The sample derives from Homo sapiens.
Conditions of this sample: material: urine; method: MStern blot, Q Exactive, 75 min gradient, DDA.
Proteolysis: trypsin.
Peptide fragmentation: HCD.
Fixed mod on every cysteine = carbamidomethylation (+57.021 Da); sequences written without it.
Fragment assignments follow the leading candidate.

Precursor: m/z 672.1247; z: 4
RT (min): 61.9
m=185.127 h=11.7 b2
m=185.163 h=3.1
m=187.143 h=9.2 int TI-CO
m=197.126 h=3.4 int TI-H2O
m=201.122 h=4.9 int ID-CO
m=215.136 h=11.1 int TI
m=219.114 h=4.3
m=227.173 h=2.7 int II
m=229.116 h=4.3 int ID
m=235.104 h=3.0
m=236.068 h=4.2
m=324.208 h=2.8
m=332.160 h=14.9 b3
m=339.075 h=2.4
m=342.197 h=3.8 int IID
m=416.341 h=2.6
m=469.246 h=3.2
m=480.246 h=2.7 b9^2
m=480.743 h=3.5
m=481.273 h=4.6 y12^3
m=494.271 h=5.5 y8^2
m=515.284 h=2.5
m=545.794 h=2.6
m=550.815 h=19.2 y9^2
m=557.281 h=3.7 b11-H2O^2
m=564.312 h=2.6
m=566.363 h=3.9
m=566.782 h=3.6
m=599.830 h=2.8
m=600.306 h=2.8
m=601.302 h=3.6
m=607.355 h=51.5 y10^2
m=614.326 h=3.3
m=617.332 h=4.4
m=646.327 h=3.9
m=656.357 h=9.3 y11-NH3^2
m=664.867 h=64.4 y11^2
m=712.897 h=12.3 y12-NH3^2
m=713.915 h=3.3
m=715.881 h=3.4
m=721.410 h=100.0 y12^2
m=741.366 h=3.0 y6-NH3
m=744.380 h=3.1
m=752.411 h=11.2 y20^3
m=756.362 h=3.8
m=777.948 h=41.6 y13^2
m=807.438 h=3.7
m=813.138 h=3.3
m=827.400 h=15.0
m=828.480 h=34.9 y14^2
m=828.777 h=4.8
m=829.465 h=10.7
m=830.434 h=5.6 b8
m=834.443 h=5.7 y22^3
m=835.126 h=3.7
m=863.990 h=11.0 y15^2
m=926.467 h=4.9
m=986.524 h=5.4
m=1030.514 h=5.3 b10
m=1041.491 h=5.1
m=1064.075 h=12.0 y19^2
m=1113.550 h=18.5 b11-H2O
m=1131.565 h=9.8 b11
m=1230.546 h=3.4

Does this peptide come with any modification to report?
Yes. To be listed: oxidation on M3.

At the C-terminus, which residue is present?
Arginine (R)

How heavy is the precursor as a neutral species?
2684.470 Da. Working: subtract the proton mass 1.00728 from the m/z, then multiply by 4.

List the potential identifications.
{"AIM[+15.9949]VKGVDEATIIDILTKRNNAQR": "99%"}

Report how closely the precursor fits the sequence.
A theoretical m/z of 672.1234 puts the error at +2.0 ppm.

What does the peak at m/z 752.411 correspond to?
You are looking at y20^3 at m/z 752.411, which corresponds to the last 20 residues (KGVDEATIIDILTKRNNAQR), charge 3+.

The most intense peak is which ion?
Identity of m/z 721.410: y12^2 - the last 12 residues (IDILTKRNNAQR), charge 2+.